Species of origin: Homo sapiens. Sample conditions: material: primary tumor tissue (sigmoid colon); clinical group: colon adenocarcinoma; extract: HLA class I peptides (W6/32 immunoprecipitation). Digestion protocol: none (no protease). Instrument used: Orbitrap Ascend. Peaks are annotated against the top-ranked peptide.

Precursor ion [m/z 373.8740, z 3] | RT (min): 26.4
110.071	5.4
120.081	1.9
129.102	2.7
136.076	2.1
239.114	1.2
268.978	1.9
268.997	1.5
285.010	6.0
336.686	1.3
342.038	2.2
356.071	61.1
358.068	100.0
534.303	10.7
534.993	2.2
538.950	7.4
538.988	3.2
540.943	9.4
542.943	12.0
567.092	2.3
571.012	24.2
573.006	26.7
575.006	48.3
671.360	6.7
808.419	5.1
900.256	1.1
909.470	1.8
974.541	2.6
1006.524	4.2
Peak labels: 534.303 y4, 671.360 y5 +H, 808.419 y6 +H, 909.470 y7 +T, 1006.524 y8 +P, 110.071 imm(H), 136.076 imm(Y)
Candidate peptides:
1) IPTHHPRVY (probable)
Formula: C52H78N16O12; Theoretical neutral mass: 1118.5985 Da; Error: +1.5 ppm; Bond coverage: 5 of 8; Protein: Membrane protein BRI3 (BRI3, O95415); Protein's organism: Homo sapiens; Observed mass: 1118.600 Da; Order not shown by the fragments: P6-Y9